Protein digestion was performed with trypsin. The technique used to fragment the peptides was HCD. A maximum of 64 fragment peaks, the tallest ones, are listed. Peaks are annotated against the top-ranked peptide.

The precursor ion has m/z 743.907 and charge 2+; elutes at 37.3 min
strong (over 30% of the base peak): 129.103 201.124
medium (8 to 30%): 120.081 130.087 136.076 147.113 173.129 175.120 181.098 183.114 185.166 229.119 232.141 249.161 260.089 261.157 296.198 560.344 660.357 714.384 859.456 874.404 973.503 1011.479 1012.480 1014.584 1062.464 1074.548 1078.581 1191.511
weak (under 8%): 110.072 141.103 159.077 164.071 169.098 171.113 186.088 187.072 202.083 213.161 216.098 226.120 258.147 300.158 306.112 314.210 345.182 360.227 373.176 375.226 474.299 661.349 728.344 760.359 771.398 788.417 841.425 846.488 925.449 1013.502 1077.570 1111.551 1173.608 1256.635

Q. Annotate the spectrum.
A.
| m/z | ion |
|---|---|
| 129.103 | y1-H2O |
| 130.087 | y1-NH3 |
| 147.113 | y1 |
| 173.129 | a2 |
| 183.114 | b2-H2O |
| 201.124 | b2 |
| 258.147 | y2-H2O |
| 296.198 | b3-H2O |
| 314.210 | b3 |
| 375.226 | y3 |
| 474.299 | y4 |
| 660.357 | y6 |
| 771.398 | y7-NH3 |
| 788.417 | y7 |
| 859.456 | y8 |
| 973.503 | y9 |
| 1074.548 | y10 |
| 1173.608 | y11 |

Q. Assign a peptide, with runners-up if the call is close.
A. LSLVTNAQGEVVEK (high)

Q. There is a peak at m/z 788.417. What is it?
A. You are looking at y7 at m/z 788.417, which corresponds to the last 7 residues (QGEVVEK), charge 1+.

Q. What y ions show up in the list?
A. y1, y3, y4, y6, y7, y8, y9, y10 and y11.